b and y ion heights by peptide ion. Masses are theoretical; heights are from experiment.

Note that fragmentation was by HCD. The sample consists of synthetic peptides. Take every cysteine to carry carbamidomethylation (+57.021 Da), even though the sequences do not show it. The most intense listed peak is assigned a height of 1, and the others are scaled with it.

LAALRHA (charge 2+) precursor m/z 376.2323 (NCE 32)
	185.128 / 0.23 = b2
	227.114 / 0.23 = y2
	248.653 / 0.08 = y4++
	256.166 / 0.07 = b3
	284.172 / 0.16 = y5++
	319.690 / 0.17 = y6++
	383.215 / 0.16 = y3
	496.299 / 0.30 = y4
	567.336 / 0.99 = y5
	638.373 / 1.00 = y6

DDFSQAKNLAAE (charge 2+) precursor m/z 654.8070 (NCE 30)
	148.060 / 0.79 = y1
	219.098 / 1.00 = y2
	231.061 / 0.22 = b2
	290.135 / 0.09 = y3
	378.130 / 0.22 = b3
	453.701 / 0.08 = b8++
	465.162 / 0.09 = b4
	510.243 / 0.14 = b9++
	545.762 / 0.06 = b10++
	593.220 / 0.09 = b5
	645.357 / 0.20 = y6
	664.257 / 0.18 = b6
	716.394 / 0.17 = y7
	792.352 / 0.07 = b7
	844.452 / 0.12 = y8
	906.395 / 0.37 = b8
	931.484 / 0.23 = y9
	1019.479 / 0.23 = b9
	1090.516 / 0.22 = b10

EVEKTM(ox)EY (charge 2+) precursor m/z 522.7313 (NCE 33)
	182.081 / 1.00 = y1
	229.118 / 0.16 = b2
	311.124 / 0.07 = y2
	367.673 / 0.11 = b6++
	458.159 / 0.13 = y3
	559.207 / 0.16 = y4
	587.304 / 0.03 = b5
	687.302 / 0.38 = y5
	734.339 / 0.21 = b6
	816.344 / 0.65 = y6
	863.382 / 0.09 = b7
	915.413 / 0.04 = y7

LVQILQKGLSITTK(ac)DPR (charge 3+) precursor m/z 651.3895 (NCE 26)
	175.119 / 0.02 = y1
	213.160 / 0.19 = b2
	272.172 / 1.00 = y2
	329.680 / 0.01 = y5++
	341.218 / 0.26 = b3
	380.203 / 0.07 = y6++
	387.199 / 0.09 = y3
	436.745 / 0.03 = y7++
	440.784 / 0.07 = b8++
	454.302 / 0.12 = b4
	480.261 / 0.02 = y8++
	497.326 / 0.01 = b9++
	540.842 / 0.06 = b10++
	557.304 / 0.12 = y4
	567.386 / 0.06 = b5
	629.362 / 0.08 = y11++
	647.908 / 0.02 = b12++
	658.352 / 0.29 = y5
	693.391 / 0.08 = y12++
	695.445 / 0.05 = b6
	749.933 / 0.29 = y13++
	759.400 / 0.59 = y6
	806.475 / 0.34 = y14++
	870.504 / 0.65 = y15++
	872.484 / 0.13 = y7
	880.561 / 0.09 = b8
	920.039 / 0.05 = y16++
	959.516 / 0.19 = y8
	993.646 / 0.09 = b9
	1080.678 / 0.13 = b10
	1129.621 / 0.06 = y10